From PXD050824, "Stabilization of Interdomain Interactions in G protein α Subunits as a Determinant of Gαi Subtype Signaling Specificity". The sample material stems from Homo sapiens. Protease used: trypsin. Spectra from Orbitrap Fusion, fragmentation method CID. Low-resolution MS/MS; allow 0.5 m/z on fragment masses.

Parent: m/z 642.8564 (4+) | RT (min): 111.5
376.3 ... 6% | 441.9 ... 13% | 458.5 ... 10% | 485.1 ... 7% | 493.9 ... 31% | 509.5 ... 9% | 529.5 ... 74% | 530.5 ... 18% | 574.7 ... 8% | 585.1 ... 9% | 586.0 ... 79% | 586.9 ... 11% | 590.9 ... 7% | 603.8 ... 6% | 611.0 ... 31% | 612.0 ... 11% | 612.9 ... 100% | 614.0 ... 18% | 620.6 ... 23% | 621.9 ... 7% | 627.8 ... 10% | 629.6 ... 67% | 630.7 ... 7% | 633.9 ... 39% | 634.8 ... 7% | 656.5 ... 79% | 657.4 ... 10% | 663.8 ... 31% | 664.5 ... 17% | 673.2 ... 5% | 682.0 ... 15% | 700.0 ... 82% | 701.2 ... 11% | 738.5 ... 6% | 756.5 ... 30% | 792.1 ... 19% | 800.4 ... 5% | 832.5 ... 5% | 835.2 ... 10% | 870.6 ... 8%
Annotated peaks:
376.3 → y1 +K[TMT6plex]
441.9 → y7^2
612.9 → y11^2
656.5 → y12^2 +S
700.0 → y13^2 +S
756.5 → y14^2 +L
792.1 → y15^2 +A
585.1 → y17^3 +VA
458.5 → b7^2
629.6 → b11^2
673.2 → b12^2 +S
800.4 → b15^2 +PAS
603.8 → y11-H2O^2
620.6 → b11-H2O^2
663.8 → b12-H2O^2
835.2 → b16-H2O^2
870.6 → b17-H2O^2
Leading candidate: [TMT6plex]-VLSASEVAALSSPASSAPHSGGK[TMT6plex] (prob. 99%)
Elemental formula: C105[13C]8H188N28[15N]2O37
Calculated mass: 2567.3961 Da
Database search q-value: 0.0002
Source protein: Chromodomain-helicase-DNA-binding protein 8 (CHD8, Q9HCK8)
Measured neutral mass: 2567.396 Da